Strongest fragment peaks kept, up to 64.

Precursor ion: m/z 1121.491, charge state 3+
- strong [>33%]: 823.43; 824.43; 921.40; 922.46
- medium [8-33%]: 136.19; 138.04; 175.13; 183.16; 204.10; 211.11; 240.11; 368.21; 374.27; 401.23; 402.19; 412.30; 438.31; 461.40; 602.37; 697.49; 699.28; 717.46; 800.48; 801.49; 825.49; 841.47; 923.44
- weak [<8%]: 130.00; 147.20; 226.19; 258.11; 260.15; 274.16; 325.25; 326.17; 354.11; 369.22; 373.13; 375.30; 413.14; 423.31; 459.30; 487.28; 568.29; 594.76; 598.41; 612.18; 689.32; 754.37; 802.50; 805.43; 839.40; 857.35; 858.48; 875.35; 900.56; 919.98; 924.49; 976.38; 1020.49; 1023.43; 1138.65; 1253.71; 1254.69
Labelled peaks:
136.19 → imm(Y)
175.13 → y1
240.11 → b2-H2O
258.11 → b2
368.21 → b3-H2O
401.23 → y3
402.19 → y3 iso1
412.30 → y7-H3PO4 2+
438.31 → b8 2+
461.40 → y7 2+
487.28 → a4
568.29 → y4
598.41 → y5-H3PO4
612.18 → b5-H2O
689.32 → a6
699.28 → b6-H2O
754.37 → b14-H2O 2+
823.43 → y7-H3PO4
857.35 → b8-H2O
858.48 → b8-H2O iso1
875.35 → b8
921.40 → y7
922.46 → y7 iso1
976.38 → b9
1020.49 → y8
1023.43 → y9-H3PO4
1138.65 → y10-H3PO4
1253.71 → y11-H3PO4
Top hit: EQQEDSSATSFSDLPLYLDDTVPQQS[Phospho]PER [firm]
Monoisotopic mass: 3361.4511 Da | Explained intensity: 56% | Species: Homo sapiens | Measured neutral mass: 3361.451 Da

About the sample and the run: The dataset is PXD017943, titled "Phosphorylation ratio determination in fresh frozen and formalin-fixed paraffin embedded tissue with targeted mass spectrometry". Biological source: Homo sapiens. Experimental condition: material: fresh frozen brain tissue; clinical group: normal brain. Data were collected on Orbitrap Fusion Lumos. Low-resolution MS/MS; allow 0.5 m/z on fragment masses.